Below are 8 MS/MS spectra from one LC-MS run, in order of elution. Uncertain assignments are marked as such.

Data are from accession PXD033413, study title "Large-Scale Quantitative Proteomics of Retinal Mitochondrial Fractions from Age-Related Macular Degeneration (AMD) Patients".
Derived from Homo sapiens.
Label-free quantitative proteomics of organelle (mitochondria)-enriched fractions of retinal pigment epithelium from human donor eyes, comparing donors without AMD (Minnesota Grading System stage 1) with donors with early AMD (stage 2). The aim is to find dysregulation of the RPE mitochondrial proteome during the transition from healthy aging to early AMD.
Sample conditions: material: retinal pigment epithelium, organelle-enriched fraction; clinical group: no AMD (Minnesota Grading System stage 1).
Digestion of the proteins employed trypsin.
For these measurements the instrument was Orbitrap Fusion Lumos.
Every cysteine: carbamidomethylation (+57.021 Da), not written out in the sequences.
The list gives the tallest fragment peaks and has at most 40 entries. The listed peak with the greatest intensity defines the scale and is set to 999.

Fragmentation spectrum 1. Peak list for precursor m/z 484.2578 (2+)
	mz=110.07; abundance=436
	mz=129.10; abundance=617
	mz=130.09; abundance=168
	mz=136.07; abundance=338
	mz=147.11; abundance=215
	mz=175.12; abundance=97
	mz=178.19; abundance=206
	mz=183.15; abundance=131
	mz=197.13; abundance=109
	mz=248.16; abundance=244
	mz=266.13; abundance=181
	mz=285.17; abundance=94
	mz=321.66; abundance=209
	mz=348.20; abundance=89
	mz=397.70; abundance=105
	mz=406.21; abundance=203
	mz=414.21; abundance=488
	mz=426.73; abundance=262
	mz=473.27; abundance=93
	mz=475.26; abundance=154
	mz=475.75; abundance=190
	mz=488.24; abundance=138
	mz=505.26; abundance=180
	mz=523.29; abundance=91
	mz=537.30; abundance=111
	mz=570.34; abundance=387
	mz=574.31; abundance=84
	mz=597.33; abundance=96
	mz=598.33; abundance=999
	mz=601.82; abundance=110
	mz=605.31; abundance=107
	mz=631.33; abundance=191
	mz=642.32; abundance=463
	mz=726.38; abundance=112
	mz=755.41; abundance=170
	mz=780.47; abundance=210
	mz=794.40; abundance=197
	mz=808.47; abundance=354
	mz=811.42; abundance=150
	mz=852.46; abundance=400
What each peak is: none made
Peptide call: none found
A peptide near this m/z would explain some peaks: RQEALPLHQETK, charge 3, m/z 483.93; its peaks: y1 147.11, y2 248.16, b2 285.17, b3 414.21, y4 505.26, b5 598.33, y5 642.32, y6 755.41, b7 808.47, y7 852.46

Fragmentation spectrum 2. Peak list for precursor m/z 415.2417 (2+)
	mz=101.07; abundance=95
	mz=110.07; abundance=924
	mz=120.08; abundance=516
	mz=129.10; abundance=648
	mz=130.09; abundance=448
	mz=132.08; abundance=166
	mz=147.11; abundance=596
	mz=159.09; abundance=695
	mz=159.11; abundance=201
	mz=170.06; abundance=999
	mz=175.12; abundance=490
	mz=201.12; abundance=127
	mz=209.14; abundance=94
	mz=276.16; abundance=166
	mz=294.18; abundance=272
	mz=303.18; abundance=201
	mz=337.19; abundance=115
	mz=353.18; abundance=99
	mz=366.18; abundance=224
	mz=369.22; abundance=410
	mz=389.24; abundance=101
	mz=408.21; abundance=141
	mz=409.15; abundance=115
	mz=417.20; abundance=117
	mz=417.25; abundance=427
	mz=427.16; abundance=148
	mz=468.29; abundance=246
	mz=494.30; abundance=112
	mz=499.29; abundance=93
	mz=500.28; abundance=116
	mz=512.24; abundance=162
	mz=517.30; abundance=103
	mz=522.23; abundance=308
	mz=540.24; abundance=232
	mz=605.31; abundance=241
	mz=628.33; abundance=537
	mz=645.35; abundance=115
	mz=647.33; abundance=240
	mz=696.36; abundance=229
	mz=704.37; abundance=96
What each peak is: y1-H2O 129.10, y1 147.11, y5-NH3 628.33, y1-NH3 130.09, y2 276.16, y4-NH3 500.28, y5 645.35, y4 517.30, y3 389.24, imm Q 101.07, y4-H2O 499.29
Peptide call: ALQQLEK (prob. 90%)
PTMs: none
Molecular formula: C36H64N10O12
Theoretical neutral mass: 828.4705 Da
Matched intensity: 27%

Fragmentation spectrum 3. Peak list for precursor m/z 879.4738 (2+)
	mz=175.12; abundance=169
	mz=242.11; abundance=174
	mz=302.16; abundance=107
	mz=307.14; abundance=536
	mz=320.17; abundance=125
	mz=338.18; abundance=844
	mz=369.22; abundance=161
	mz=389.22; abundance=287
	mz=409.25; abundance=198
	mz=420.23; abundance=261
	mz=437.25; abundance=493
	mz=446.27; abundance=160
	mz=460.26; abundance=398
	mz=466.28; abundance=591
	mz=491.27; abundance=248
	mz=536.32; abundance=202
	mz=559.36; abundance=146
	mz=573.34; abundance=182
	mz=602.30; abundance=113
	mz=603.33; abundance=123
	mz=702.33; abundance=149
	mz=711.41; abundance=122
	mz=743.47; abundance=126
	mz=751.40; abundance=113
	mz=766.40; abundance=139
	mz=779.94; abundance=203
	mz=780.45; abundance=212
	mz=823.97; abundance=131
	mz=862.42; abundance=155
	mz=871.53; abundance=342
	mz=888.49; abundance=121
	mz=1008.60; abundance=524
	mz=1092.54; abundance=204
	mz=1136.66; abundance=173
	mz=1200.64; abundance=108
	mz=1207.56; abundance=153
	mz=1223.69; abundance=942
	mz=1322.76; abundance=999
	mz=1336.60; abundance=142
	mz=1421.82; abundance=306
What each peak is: none made
Peptide call: no confident match

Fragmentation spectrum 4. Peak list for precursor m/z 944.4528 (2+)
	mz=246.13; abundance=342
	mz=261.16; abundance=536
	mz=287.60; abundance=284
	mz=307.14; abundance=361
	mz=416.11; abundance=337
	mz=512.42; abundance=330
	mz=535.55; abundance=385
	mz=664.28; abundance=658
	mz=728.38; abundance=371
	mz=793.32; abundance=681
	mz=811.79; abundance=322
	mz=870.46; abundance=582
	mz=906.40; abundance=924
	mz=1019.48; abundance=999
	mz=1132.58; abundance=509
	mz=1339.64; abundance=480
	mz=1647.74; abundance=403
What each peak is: none made
Peptide call: no reliable match
A peptide near this m/z would explain some peaks: KLEEEQIILEDQNCK, charge 2, m/z 944.97; its peaks: y2 307.14, y5 664.28, y6 793.32, b7 870.46, y7 906.40, y8 1019.48

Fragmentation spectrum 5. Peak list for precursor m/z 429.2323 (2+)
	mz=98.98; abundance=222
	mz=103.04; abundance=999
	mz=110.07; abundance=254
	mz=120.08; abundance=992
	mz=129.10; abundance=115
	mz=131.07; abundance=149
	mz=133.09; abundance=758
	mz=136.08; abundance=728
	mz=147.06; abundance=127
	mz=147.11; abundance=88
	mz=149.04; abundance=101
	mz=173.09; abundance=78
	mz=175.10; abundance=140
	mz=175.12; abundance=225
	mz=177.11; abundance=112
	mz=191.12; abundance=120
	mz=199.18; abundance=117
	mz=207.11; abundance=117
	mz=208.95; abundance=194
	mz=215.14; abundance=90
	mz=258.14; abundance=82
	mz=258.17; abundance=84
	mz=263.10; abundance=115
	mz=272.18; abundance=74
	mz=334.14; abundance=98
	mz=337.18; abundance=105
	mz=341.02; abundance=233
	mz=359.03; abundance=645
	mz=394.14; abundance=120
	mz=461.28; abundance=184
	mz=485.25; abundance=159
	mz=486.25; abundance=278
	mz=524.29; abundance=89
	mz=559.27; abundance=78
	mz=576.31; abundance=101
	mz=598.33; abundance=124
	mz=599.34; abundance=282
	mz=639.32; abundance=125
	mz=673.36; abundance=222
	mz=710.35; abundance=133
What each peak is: none made
Peptide call: no peptide assigned

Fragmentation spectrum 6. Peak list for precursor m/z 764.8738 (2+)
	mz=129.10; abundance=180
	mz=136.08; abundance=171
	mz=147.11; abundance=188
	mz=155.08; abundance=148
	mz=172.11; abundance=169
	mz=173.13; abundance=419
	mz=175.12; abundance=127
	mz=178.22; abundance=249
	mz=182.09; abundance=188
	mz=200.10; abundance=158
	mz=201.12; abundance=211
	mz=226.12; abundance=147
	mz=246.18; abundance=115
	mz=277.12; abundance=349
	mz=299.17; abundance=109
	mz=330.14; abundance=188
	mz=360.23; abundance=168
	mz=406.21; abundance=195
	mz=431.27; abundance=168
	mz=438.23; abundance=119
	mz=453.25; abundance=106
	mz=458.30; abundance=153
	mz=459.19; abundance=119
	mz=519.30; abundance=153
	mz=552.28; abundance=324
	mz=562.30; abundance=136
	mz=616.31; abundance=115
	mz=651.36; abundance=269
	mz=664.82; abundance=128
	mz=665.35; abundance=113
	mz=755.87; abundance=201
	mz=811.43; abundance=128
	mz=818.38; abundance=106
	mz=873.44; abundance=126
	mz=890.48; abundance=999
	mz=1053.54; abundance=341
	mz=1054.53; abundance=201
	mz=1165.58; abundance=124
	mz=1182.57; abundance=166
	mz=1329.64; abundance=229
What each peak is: none made
Peptide call: no reliable match

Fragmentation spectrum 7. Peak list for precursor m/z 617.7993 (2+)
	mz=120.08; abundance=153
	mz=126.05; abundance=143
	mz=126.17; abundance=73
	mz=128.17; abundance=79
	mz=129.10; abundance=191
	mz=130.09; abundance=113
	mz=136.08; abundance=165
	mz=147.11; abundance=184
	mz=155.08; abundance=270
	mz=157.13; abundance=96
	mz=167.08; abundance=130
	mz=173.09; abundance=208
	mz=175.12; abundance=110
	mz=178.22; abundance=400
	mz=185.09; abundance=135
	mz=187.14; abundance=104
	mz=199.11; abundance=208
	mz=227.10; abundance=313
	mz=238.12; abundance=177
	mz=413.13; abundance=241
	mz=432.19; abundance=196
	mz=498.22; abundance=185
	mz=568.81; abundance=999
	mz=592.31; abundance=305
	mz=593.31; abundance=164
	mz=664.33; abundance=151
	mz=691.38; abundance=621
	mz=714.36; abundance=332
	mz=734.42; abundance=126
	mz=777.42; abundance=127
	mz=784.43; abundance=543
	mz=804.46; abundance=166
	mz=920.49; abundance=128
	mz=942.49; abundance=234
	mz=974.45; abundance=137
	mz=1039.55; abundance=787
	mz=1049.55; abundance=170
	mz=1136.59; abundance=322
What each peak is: none made
Peptide call: no confident match

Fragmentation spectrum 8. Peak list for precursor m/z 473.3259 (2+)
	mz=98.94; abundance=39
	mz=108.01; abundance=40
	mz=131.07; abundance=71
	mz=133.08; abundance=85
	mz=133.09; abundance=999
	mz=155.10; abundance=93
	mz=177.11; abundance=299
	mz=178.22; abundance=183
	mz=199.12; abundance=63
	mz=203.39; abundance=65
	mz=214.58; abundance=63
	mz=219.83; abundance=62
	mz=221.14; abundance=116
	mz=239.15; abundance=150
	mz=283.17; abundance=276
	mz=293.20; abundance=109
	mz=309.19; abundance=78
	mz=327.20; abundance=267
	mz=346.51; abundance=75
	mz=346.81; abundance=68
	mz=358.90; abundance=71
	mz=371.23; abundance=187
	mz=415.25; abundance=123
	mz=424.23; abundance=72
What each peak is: none made
Peptide call: no reliable match